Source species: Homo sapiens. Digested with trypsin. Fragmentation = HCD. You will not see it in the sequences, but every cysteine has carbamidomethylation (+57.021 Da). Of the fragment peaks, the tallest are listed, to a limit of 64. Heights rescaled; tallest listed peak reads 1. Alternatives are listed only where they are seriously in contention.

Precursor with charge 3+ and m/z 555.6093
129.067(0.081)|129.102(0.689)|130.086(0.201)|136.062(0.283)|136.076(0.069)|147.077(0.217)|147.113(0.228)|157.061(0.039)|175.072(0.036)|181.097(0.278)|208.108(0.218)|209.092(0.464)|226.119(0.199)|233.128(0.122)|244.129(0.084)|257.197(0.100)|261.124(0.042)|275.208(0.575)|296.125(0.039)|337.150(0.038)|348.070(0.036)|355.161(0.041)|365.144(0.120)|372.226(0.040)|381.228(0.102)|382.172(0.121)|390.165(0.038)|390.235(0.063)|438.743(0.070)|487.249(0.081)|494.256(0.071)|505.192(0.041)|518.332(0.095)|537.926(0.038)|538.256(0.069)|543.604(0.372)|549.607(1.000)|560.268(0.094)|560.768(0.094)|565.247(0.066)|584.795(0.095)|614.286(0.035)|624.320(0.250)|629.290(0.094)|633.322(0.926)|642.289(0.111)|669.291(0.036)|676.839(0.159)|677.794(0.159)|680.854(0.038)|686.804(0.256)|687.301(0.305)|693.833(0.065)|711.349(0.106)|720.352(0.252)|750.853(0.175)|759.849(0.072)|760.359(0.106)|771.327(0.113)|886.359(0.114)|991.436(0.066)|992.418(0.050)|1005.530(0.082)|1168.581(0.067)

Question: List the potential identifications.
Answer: QPSSPYEDKDKDKK [very high]

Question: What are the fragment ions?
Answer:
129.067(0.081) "n/a"|129.102(0.689) "y1-H2O"|130.086(0.201) "y1-NH3"|136.062(0.283) "n/a"|136.076(0.069) "Y immonium"|147.077(0.217) "internal SS-CO"|147.113(0.228) "y1"|157.061(0.039) "internal SS-H2O"|175.072(0.036) "internal SS"|181.097(0.278) "n/a"|208.108(0.218) "b2-H2O"|209.092(0.464) "b2-NH3"|226.119(0.199) "b2"|233.128(0.122) "internal PY-CO"|244.129(0.084) "internal DK"|257.197(0.100) "y2-H2O"|261.124(0.042) "internal PY"|275.208(0.575) "y2"|296.125(0.039) "b3-NH3"|337.150(0.038) "n/a"|348.070(0.036) "n/a"|355.161(0.041) "n/a"|365.144(0.120) "n/a"|372.226(0.040) "y3-H2O"|381.228(0.102) "y6^2+"|382.172(0.121) "b4-H2O"|390.165(0.038) "internal PYE"|390.235(0.063) "y3"|438.743(0.070) "y7^2+"|487.249(0.081) "internal DKDK"|494.256(0.071) "y8-H2O^2+"|505.192(0.041) "internal PYED"|518.332(0.095) "y4"|537.926(0.038) "n/a"|538.256(0.069) "n/a"|543.604(0.372) "n/a"|549.607(1.000) "p-H2O^3+"|560.268(0.094) "n/a"|560.768(0.094) "n/a"|565.247(0.066) "b10-H2O^2+"|584.795(0.095) "y9^2+"|614.286(0.035) "n/a"|624.320(0.250) "y10-H2O^2+"|629.290(0.094) "b11-H2O^2+"|633.322(0.926) "y10^2+"|642.289(0.111) "b6-H2O"|669.291(0.036) "n/a"|676.839(0.159) "y11^2+"|677.794(0.159) "n/a"|680.854(0.038) "n/a"|686.804(0.256) "b12-H2O^2+"|687.301(0.305) "b12-NH3^2+"|693.833(0.065) "n/a"|711.349(0.106) "y12-H2O^2+"|720.352(0.252) "y12^2+"|750.853(0.175) "b13-H2O^2+"|759.849(0.072) "b13^2+"|760.359(0.106) "y13-NH3^2+"|771.327(0.113) "b7-H2O"|886.359(0.114) "b8-H2O"|991.436(0.066) "n/a"|992.418(0.050) "n/a"|1005.530(0.082) "y8"|1168.581(0.067) "y9"

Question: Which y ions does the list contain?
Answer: y1, y2, y3, y4, y6, y7, y8, y9, y10, y11 and y12.